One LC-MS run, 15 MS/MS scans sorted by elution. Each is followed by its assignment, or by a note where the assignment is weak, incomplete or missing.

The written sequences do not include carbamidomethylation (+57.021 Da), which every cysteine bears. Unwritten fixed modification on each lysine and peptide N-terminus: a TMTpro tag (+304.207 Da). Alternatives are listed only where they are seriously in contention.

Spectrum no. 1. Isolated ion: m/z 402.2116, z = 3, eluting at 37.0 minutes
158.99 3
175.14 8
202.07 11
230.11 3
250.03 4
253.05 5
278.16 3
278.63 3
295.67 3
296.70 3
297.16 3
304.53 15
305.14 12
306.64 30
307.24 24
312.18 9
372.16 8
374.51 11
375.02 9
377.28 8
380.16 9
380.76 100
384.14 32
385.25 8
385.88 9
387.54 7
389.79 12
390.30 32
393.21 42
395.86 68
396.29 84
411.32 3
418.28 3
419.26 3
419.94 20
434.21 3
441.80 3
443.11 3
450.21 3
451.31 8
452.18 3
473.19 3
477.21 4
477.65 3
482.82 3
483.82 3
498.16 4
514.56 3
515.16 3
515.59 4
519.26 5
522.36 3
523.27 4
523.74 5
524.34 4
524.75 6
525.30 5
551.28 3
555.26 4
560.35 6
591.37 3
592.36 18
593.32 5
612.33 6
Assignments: 175.14 = y1 +R; 312.18 = y2 +H; 555.26 = y4 +GW; 612.33 = y5 +G; 306.64 = y5++; 592.36 = b3 +TAD; 396.29 = parent-H2O+++; 593.32 = b3 isotope
ID: TADGGWHR at M+1
How sure: strong

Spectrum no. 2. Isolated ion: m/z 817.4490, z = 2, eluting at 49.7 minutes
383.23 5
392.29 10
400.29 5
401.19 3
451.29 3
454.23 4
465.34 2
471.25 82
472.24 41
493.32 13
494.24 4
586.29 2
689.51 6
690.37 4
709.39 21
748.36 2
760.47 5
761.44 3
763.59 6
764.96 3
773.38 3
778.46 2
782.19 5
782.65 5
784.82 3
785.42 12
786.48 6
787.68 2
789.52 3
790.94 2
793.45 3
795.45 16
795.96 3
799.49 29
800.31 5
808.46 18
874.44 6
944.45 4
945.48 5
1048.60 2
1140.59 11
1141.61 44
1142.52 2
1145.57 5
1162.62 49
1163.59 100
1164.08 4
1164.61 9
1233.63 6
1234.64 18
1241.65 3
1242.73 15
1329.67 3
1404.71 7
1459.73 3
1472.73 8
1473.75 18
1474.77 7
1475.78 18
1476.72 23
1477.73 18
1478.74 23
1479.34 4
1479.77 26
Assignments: 400.29 = y3 +PQR; 471.25 = y4 +A; 586.29 = y5 +D; 944.45 = y9; 1140.59 = y11 +PV; 1241.65 = y12 +T; 392.29 = b1 +S; 493.32 = b2 +T; 689.51 = b4 +PV; 760.47 = b5 +A; 1162.62 = b9; 1233.63 = b10 +A; 383.23 = y3-NH3; 454.23 = y4-NH3; 465.34 = a2; 494.24 = b2 isotope; 761.44 = b5 isotope
ID: STPVASSIDAPQR at M+1
How sure: very strong

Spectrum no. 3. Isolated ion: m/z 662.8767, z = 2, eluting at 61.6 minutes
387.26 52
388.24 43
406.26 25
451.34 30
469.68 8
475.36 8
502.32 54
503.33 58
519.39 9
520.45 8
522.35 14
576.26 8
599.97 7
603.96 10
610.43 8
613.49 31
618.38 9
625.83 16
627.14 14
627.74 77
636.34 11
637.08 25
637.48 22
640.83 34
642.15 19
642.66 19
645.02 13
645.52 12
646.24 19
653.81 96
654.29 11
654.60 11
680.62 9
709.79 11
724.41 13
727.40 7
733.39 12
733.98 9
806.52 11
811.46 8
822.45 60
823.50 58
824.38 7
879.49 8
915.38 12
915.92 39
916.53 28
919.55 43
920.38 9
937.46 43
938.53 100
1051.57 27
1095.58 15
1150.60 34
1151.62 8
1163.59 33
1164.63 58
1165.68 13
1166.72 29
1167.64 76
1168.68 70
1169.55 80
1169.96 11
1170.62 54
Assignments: 387.26 = y3 +LVR; 502.32 = y4 +D; 406.26 = b1 +T; 519.39 = b2 +L; 822.45 = b5 +STD; 937.46 = b6 +D
ID: TLSTDDLVR at M+1
How sure: strong

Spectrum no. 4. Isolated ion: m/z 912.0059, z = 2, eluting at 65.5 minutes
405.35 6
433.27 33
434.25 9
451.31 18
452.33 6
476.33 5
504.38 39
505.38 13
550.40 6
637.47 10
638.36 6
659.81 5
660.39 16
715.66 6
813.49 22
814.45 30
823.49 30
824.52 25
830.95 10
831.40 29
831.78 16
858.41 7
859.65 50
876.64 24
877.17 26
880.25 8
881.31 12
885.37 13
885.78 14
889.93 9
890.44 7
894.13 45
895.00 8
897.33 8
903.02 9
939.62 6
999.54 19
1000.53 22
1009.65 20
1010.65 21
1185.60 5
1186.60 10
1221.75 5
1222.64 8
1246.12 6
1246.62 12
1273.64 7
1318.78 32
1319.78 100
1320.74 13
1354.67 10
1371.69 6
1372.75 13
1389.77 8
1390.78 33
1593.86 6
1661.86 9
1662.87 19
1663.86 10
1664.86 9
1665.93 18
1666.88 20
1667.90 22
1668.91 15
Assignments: 451.31 = y1 +K; 550.40 = y2 +V; 637.47 = y3 +S; 823.49 = y4 +W; 1009.65 = y6 +AD; 1221.75 = y8 +PD; 1318.78 = y9 +P; 659.81 = y9++; 1389.77 = y10 +A; 433.27 = b1 +Q; 504.38 = b2 +A; 813.49 = b5 +PPD; 999.54 = b7 +AD; 1185.60 = b8 +W; 1371.69 = b10 +SV; 1372.75 = y10-NH3; 1354.67 = b10-NH3; 405.35 = a1; 476.33 = a2; 434.25 = b1 isotope; 452.33 = y1 isotope; 505.38 = b2 isotope
ID: QAPPDADWSVK at M+1
How sure: very strong

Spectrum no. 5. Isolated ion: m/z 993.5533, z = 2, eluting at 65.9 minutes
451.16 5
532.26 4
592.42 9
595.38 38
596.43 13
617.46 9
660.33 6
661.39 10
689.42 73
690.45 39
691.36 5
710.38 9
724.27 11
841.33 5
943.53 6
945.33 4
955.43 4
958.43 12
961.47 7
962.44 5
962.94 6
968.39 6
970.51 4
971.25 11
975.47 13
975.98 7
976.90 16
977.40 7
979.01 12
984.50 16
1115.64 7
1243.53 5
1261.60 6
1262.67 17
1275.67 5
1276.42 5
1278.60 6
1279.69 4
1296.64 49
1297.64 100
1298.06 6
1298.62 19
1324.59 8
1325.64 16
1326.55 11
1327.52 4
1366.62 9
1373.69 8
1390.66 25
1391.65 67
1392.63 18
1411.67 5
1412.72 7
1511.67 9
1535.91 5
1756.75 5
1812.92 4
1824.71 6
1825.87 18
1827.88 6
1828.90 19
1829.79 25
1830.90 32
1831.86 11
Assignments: 451.16 = y1 +K; 595.38 = y3 +GS; 710.38 = y4 +D; 1296.64 = y9; 1411.67 = y10 +D; 689.42 = b3 +LRD; 1275.67 = b8; 1390.66 = b9 +D; 724.27 = b10++ +G; 1278.60 = y9-H2O; 841.33 = b5-H2O; 943.53 = b6-NH3; 1373.69 = b9-NH3; 661.39 = a3; 596.43 = y3 isotope; 690.45 = b3 isotope
ID: LRDGLTWEDGSK at M+1
How sure: very strong

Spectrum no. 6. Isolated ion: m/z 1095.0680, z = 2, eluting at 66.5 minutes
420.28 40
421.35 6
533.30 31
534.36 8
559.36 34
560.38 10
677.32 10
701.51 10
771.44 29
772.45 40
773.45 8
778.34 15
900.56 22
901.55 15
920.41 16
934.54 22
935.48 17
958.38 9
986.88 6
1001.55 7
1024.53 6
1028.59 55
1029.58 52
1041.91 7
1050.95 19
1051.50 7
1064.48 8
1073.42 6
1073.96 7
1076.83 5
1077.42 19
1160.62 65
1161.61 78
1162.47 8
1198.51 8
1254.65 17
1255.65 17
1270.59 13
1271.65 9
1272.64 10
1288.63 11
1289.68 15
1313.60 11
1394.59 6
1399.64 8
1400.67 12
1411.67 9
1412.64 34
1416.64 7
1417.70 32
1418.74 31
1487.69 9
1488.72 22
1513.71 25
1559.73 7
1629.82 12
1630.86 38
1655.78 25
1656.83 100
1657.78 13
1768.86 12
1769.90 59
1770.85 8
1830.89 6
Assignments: 559.36 = y5; 771.44 = y7 +PD; 934.54 = y8 +Y; 1160.62 = y10 +PE; 1288.63 = y11 +Q; 1416.64 = y12 +Q; 1487.69 = y13 +A; 1655.78 = y15 +PA; 1768.86 = y16 +L; 420.28 = b1 +D; 533.30 = b2 +L; 701.51 = b4 +PA; 772.45 = b5 +A; 900.56 = b6 +Q; 1028.59 = b7 +Q; 1254.65 = b9 +PE; 1417.70 = b10 +Y; 1629.82 = b12 +PD; 1270.59 = y11-H2O; 1399.64 = y12-NH3; 1400.67 = b10-NH3; 421.35 = b1 isotope; 534.36 = b2 isotope; 560.38 = y5 isotope; 773.45 = b5 isotope; 901.55 = b6 isotope; 935.48 = y8 isotope; 1418.74 = b10 isotope
ID: DLPAAQQPEYPDAEALR at M+1
How sure: strong
Other possibilities: DLPAAQQ[+0.9840]PEYPDAEALR - very weak
The extra dalton could be deamidation or an isotope peak.

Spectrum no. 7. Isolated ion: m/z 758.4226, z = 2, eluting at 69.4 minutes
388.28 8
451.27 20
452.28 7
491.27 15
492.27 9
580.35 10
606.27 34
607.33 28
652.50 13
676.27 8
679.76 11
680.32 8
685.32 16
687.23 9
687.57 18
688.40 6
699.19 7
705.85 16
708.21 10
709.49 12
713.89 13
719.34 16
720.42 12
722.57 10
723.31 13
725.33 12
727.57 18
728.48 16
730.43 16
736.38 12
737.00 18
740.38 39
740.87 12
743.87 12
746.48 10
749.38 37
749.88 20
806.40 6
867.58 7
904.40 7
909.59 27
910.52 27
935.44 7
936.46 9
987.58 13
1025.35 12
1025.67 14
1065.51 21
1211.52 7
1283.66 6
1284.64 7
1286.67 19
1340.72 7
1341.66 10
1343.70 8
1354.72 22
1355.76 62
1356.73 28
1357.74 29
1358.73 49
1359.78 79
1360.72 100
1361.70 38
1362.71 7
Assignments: 451.27 = y1 +K; 580.35 = y2 +E; 709.49 = y3 +E; 909.59 = y5 +LS; 491.27 = b1 +W; 606.27 = b2 +D; 719.34 = b3 +L; 806.40 = b4 +S; 935.44 = b5 +E; 452.28 = y1 isotope
ID: WDLSEEK at M+1
How sure: moderate

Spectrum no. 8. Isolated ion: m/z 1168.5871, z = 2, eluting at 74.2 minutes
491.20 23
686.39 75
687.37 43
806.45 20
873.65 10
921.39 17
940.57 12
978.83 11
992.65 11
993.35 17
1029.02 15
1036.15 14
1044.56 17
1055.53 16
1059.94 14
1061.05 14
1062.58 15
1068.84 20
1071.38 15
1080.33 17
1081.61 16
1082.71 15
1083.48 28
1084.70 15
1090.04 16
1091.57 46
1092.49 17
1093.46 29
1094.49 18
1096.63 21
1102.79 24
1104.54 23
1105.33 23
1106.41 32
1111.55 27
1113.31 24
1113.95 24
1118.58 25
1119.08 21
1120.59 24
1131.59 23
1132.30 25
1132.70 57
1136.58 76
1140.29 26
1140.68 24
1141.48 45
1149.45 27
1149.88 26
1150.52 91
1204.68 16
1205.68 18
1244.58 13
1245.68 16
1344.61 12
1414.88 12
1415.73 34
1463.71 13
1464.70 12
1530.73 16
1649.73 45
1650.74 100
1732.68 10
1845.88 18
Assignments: 686.39 = y6; 1131.59 = y11; 1244.58 = y12 +L; 1414.88 = y14 +AV; 491.20 = b2 +AD; 806.45 = b5 +LSD; 921.39 = b6 +D; 992.65 = b7 +A; 1091.57 = b8 +V; 1204.68 = b9 +L; 1463.71 = b12 +GSD; 1649.73 = b14 +AD; 687.37 = y6 isotope; 1092.49 = b8 isotope; 1464.70 = b12 isotope
ID: ADLSDDAVLGSDADPAELTR at M+1
How sure: strong

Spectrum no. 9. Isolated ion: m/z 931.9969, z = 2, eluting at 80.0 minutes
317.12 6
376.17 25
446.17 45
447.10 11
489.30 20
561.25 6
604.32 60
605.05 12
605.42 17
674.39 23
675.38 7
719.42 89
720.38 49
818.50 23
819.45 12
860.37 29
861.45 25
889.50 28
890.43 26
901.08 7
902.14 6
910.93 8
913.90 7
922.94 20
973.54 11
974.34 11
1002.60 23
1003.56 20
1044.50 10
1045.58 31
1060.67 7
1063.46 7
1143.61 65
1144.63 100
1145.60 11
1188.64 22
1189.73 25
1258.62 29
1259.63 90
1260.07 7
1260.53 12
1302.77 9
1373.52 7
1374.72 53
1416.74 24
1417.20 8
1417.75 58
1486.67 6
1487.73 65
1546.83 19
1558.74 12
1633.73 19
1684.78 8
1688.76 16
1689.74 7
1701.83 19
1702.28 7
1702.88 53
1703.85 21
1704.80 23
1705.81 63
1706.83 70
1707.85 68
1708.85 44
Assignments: 317.12 = y3 +AAR; 446.17 = y4 +E; 561.25 = y5 +D; 674.39 = y6 +L; 860.37 = y8 +GE; 973.54 = y9 +L; 1044.50 = y10 +A; 1143.61 = y11 +V; 1258.62 = y12 +D; 1373.52 = y13 +D; 1486.67 = y14 +I; 376.17 = b1 +A; 489.30 = b2 +I; 604.32 = b3 +D; 719.42 = b4 +D; 818.50 = b5 +V; 889.50 = b6 +A; 1002.60 = b7 +L; 1188.64 = b9 +GE; 1416.74 = b11 +LD; 447.10 = y4 isotope; 675.38 = y6 isotope; 720.38 = b4 isotope; 819.45 = b5 isotope
ID: AIDDVALGELDEAAR at M+1
How sure: very strong

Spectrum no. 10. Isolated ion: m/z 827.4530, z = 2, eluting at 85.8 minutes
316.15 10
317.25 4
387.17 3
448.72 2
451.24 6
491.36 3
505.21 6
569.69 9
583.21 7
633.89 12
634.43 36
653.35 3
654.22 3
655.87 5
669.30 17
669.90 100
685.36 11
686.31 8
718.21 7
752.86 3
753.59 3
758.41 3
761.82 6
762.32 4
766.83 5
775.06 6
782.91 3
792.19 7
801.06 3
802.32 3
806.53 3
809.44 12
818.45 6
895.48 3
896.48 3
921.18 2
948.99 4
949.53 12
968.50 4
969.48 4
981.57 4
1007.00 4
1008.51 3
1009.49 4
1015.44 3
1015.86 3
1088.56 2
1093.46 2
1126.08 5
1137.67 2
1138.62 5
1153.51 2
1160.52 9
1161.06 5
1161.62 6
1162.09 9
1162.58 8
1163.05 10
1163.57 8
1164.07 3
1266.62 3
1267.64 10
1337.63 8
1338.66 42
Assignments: 316.15 = y3 +PSL; 387.17 = y4 +A; 758.41 = y7 +LEE; 968.50 = y9 +PL; 1162.58 = y11 +GH; 491.36 = b1 +W; 685.36 = b3 +GH; 895.48 = b5 +PL; 1008.51 = b6 +L; 1137.67 = b7 +E; 1266.62 = b8 +E; 633.89 = b8++; 1337.63 = b9 +A; 669.30 = b9++
ID: WGHPLLEEAPSL at M+1
How sure: very strong

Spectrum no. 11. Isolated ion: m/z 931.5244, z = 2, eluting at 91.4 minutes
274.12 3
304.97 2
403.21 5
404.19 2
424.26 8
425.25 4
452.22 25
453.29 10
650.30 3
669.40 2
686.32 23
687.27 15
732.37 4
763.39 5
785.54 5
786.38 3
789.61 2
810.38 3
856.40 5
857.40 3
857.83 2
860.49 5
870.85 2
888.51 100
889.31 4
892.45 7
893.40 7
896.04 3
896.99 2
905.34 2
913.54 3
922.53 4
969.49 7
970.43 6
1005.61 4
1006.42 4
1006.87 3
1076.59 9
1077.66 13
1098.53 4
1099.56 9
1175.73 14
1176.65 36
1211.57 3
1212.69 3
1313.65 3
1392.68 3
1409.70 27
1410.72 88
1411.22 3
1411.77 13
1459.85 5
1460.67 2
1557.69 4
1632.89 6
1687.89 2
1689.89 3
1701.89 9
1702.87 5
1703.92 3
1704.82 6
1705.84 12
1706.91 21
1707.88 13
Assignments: 274.12 = y2 +VR; 403.21 = y3 +E; 686.32 = y6 +PAD; 856.40 = y8 +AV; 969.49 = y9 +L; 1098.53 = y10 +E; 1211.57 = y11 +L; 1409.70 = y13 +PT; 452.22 = b1 +F; 650.30 = b3 +PT; 763.39 = b4 +L; 892.45 = b5 +E; 1005.61 = b6 +L; 1076.59 = b7 +A; 1175.73 = b8 +V; 1392.68 = y13-NH3; 424.26 = a1; 453.29 = b1 isotope; 857.40 = y8 isotope
ID: FPTLELAVPADEVR at M+1
How sure: very strong

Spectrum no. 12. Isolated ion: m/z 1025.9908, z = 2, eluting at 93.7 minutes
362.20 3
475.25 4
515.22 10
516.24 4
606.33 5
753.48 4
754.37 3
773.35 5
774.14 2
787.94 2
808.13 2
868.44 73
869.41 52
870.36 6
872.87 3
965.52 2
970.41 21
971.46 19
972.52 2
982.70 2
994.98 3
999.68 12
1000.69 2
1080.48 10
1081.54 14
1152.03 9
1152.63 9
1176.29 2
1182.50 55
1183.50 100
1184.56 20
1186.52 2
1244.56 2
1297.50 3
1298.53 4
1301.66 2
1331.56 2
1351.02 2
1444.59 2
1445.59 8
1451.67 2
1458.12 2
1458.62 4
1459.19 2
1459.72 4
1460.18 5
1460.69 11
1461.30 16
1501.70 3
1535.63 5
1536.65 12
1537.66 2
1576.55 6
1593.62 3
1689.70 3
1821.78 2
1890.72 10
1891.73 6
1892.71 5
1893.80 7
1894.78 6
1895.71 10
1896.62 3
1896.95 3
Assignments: 515.22 = y4; 970.41 = y7 +YYE; 1182.50 = y9 +PD; 1297.50 = y10 +D; 1444.59 = y11 +F; 362.20 = b1 +G; 475.25 = b2 +L; 606.33 = b3 +M; 753.48 = b4 +F; 868.44 = b5 +D; 965.52 = b6 +P; 1080.48 = b7 +D; 1535.63 = b10 +YYE; 1689.70 = b12 +GP; 516.24 = y4 isotope; 869.41 = b5 isotope
ID: GLMFDPDYYEGPWR at M+1
How sure: very strong

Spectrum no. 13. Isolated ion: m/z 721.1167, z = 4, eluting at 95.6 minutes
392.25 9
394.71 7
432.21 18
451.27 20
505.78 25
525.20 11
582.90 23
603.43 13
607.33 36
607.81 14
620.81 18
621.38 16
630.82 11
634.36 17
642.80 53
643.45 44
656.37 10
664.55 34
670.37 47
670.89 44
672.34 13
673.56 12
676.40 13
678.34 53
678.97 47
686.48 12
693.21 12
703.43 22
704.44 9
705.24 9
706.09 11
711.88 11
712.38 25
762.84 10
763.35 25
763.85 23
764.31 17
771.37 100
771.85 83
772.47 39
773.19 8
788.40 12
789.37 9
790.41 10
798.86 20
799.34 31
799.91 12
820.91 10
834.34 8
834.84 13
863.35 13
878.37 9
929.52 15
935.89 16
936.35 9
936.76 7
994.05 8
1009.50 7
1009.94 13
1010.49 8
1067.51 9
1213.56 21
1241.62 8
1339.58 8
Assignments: 451.27 = y1 +K; 1213.56 = y7; 607.33 = y7++; 642.80 = y8++ +A; 678.34 = y9++ +A; 771.37 = y10++ +W; 820.91 = y11++ +V; 878.37 = y12++ +D; 935.89 = y13++ +D; 1009.94 = y14++ +F; 392.25 = b1 +S; 603.43 = b3 +PN; 863.35 = b5 +IF; 1010.49 = b6 +F; 1339.58 = b9 +DDV; 670.37 = b9++; 763.35 = b10++ +W; 799.34 = b11++ +A; 834.84 = b12++ +A
ID: SPNIFFDDVWAANDDFRDK at M+1
How sure: very strong

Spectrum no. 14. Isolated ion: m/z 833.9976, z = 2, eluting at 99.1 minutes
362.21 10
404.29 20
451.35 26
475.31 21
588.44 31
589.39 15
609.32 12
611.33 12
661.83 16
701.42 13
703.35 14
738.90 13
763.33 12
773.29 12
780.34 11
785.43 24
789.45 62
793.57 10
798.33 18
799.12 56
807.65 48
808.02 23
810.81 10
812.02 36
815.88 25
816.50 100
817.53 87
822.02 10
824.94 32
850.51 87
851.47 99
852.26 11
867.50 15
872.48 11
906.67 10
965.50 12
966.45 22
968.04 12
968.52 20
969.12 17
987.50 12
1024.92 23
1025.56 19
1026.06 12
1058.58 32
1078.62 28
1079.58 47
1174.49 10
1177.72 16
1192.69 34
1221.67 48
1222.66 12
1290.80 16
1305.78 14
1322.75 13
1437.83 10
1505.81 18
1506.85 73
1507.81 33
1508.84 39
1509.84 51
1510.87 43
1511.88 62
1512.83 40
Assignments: 703.35 = y7; 850.51 = y8 +F; 965.50 = y9 +D; 1078.62 = y10 +L; 362.21 = b1 +G; 475.31 = b2 +L; 588.44 = b3 +I; 701.42 = b4 +L; 816.50 = b5 +D; 798.33 = b5-H2O; 824.94 = parent-H2O++
ID: GLILDFGGVLTTR at M+1
How sure: very strong

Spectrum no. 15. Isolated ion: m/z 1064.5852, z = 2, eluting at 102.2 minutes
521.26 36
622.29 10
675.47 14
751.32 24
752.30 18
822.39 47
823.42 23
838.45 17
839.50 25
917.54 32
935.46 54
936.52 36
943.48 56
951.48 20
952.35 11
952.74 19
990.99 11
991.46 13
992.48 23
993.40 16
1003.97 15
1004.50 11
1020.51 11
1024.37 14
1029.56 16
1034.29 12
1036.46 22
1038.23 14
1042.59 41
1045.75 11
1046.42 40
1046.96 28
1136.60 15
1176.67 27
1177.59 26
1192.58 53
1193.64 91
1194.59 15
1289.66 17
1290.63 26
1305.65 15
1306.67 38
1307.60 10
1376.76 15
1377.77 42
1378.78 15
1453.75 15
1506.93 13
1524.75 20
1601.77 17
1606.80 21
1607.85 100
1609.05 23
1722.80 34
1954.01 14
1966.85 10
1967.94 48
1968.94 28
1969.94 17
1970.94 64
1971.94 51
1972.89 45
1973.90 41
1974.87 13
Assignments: 675.47 = y6; 838.45 = y7 +Y; 951.48 = y8 +L; 1192.58 = y11 +GAL; 1305.65 = y12 +I; 1376.76 = y13 +A; 1606.80 = y15 +TE; 521.26 = b2 +TD; 622.29 = b3 +T; 751.32 = b4 +E; 822.39 = b5 +A; 935.46 = b6 +I; 992.48 = b7 +G; 1176.67 = b9 +AL; 1289.66 = b10 +L; 917.54 = b6-H2O; 823.42 = b5 isotope; 936.52 = b6 isotope; 952.35 = y8 isotope; 993.40 = b7 isotope
ID: TDTEAIGALLYASLTQR at M+1
How sure: strong
Other possibilities: TDTEAIGALLYASLTQ[+0.9840]R - very weak
The extra dalton could be deamidation or an isotope peak.

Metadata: The material is from Streptomyces formicae. Recorded for this sample: material: whole-cell biomass; medium: SFM agar; time: 5 days growth. Protein cleavage by trypsin. Data were collected with CID fragmentation on Orbitrap Eclipse. The fragment scans are low resolution (about ±0.5 m/z).